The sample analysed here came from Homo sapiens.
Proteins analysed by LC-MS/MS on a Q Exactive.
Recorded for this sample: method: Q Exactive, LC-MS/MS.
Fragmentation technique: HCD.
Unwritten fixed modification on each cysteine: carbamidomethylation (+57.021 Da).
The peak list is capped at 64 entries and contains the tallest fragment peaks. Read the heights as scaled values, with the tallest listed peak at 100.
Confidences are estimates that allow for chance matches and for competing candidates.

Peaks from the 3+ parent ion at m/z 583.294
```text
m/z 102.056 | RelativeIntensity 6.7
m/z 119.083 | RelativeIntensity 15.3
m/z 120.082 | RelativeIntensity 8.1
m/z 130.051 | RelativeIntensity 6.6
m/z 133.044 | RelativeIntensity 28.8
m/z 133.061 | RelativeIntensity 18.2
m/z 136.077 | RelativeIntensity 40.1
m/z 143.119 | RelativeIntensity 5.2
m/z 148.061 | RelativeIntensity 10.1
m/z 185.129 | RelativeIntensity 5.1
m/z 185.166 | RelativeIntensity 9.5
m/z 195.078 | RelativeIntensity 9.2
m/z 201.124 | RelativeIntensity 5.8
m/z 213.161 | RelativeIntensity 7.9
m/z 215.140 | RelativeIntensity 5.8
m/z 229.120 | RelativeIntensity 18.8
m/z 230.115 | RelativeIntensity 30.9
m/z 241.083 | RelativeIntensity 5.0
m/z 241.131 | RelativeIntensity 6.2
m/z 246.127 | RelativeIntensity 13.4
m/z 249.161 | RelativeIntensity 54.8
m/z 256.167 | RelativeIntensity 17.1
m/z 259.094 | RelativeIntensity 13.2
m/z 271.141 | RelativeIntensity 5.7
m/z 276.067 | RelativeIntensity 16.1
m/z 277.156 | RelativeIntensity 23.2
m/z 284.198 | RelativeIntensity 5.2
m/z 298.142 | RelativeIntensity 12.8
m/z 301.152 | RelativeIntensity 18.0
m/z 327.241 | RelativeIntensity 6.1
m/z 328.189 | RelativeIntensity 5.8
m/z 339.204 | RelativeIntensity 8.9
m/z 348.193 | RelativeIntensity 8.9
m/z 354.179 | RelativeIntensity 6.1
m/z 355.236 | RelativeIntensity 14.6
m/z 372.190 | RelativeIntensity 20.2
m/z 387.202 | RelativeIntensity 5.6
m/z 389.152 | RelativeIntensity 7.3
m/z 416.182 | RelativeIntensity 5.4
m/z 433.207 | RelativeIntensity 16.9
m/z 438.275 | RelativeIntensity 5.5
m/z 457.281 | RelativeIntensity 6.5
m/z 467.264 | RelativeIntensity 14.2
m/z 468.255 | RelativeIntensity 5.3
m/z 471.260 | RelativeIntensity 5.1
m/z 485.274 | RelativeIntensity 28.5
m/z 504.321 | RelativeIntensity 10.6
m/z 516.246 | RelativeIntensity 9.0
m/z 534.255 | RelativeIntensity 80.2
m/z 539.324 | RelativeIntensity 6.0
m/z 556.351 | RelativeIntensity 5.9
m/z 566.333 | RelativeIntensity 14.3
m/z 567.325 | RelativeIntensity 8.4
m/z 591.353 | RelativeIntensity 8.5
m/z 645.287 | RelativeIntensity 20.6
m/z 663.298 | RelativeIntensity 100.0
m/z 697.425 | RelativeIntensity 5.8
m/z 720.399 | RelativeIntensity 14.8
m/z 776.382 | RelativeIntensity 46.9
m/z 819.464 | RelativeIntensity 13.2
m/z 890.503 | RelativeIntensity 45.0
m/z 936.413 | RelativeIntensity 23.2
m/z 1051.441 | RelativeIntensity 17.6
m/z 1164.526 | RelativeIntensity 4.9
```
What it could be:
* TQAALVLDCLETRQ(deam)E, almost certain
Molecular formula: C72H122N20O28S
Intensity explained: 64%
Bond coverage: 12 of 14
Protein: Formimidoyltransferase-cyclodeaminase (FTCD, O95954)
Residues: 527-541
Species: Homo sapiens
Observed mass: 1746.860 Da
Stretches of unproven order: T1-Q2, R13-Q14
Matched peaks:
y_1: 148.061
y_3: 433.207
y_4: 534.255
y_5: 663.298
y_6: 776.382
y_7: 936.413
y_8: 1051.441
y_9: 1164.526
b_2: 230.115
b_3: 301.152
b_4: 372.190
b_5: 485.274
b_7: 697.425
y_1-H2O: 130.051
y_2-H2O: 259.094
y_3-NH3: 416.182
y_4-H2O: 516.246
y_5-H2O: 645.287
b_4-H2O: 354.179
b_5-H2O: 467.264
b_6-H2O: 566.333
a_5: 457.281
int(AL): 185.129
int(LV-CO): 185.166
int(LD-CO): 201.124
int(LV): 213.161
int(LD): 229.120
int(AAL): 256.167
int(QAA): 271.141
int(DC): 276.067
int(ALV): 284.198
int(VLD): 328.189
int(AALV): 355.236
int(ETR): 387.202
int(LDC): 389.152
imm E: 102.056
imm C(cam): 133.044